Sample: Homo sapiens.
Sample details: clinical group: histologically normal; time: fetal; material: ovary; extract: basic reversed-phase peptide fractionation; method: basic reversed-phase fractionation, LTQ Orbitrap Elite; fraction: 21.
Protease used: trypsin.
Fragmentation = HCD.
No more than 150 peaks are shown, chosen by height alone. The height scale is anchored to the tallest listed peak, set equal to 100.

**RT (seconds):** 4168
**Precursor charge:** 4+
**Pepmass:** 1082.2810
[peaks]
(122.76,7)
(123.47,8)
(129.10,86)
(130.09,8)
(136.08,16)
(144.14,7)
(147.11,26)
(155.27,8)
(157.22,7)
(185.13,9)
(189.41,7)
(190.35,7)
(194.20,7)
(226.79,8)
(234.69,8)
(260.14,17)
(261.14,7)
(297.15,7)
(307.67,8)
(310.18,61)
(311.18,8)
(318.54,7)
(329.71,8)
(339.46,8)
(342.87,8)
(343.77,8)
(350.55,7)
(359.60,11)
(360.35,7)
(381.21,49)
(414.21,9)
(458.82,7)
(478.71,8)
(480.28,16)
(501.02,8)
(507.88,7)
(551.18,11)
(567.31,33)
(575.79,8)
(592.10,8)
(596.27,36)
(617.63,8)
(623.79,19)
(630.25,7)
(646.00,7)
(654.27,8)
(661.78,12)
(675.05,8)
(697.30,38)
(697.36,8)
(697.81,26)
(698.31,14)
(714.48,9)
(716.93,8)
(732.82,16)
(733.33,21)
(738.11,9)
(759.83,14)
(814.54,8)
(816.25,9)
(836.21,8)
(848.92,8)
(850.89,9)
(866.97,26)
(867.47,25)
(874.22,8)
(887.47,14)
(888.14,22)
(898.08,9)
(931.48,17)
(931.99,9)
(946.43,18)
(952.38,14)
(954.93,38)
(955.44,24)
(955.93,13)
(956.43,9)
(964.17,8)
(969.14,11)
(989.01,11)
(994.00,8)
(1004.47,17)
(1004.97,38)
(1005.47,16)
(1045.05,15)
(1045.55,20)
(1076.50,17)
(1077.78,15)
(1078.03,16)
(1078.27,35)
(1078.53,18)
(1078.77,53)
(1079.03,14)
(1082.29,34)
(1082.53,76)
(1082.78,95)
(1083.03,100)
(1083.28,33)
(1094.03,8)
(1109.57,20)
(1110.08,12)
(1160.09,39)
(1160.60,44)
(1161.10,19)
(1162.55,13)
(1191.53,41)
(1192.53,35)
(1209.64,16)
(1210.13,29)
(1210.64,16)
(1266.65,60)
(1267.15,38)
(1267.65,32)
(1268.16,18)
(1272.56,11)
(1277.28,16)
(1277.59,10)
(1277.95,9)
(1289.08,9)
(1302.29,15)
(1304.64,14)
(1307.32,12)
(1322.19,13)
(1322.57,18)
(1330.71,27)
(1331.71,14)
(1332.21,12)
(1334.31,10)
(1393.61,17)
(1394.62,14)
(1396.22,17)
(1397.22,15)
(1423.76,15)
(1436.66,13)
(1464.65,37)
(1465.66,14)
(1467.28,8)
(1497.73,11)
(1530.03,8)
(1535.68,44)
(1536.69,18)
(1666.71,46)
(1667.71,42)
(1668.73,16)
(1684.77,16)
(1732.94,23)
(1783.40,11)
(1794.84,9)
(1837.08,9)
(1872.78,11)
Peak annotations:
1083.03 precursor^4 3rd isotope
1082.78 precursor^4 2nd isotope
129.10 y1-H2O
1082.53 precursor^4 isotope
310.18 y2
1266.65 y22^2
1078.77 precursor-NH3^4 3rd isotope
381.21 y3
1666.71 b15
1535.68 b14
1160.60 y20^2 isotope
1667.71 b15 isotope
1191.53 b10
1160.09 y20^2
1004.97 b18^2 isotope
697.30 b12^2
954.93 b17^2
1267.15 y22^2 isotope
1464.65 b13
596.27 b10^2
1192.53 b10 isotope
1078.27 precursor-NH3^4 isotope
1082.29 precursor^4
567.31 y5
1267.65 y22^2 2nd isotope
1210.13 y21^2 isotope
1330.71 y23^2
697.81 b12^2 isotope
866.97 y15^2
147.11 y1
867.47 y15^2 isotope
955.44 b17^2 isotope
1732.94 y15
733.33 b13^2 isotope
1045.55 y18^2 isotope
1109.57 y19^2
1161.10 y20^2 2nd isotope
1078.53 precursor-NH3^4 2nd isotope
1322.57 b11
946.43 b17-NH3^2
1268.16 y22^2 3rd isotope
1536.69 b14 isotope
260.14 int(MK)
1004.47 b18^2
1076.50 b9
1396.22 y24^2
931.48 y16^2
1393.61 b12
1005.47 b18^2 2nd isotope
1078.03 precursor-NH3^4
480.28 y4
136.08 immonium Y
1209.64 y21^2
732.82 b13^2
1210.64 y21^2 2nd isotope
1045.05 y18^2
1077.78 precursor-H2O^4
1465.66 b13 isotope
698.31 b12^2 2nd isotope
887.47 y23^3
1394.62 b12 isotope
759.83 b14-NH3^2
955.93 b17^2 2nd isotope
1322.19 y23-NH3^2
1110.08 y19^2 isotope
661.78 b11^2
931.99 y16^2 isotope
1794.84 b16
956.43 b17^2 3rd isotope
1289.08 b23-NH3^2
185.13 b2
311.18 y2 isotope
1467.28 y26^2
130.09 y1-NH3
261.14 int(MK) isotope
Likeliest peptide: LAEQAERYDDMAAAMKNVTELNEPLSNEERNLLSVAYK
Reliability: 0.99
Chemical formula: C184H297N51O65S2
Monoisotopic mass: 4325.0944 Da
Precursor error: +0.1 ppm
Explained intensity: 73%
Source protein: 14-3-3 protein gamma (YWHAG, P61981)
Protein's organism: Homo sapiens
Stretches of unproven order: L1-A2, E3-D9, L21-N22, P24-L33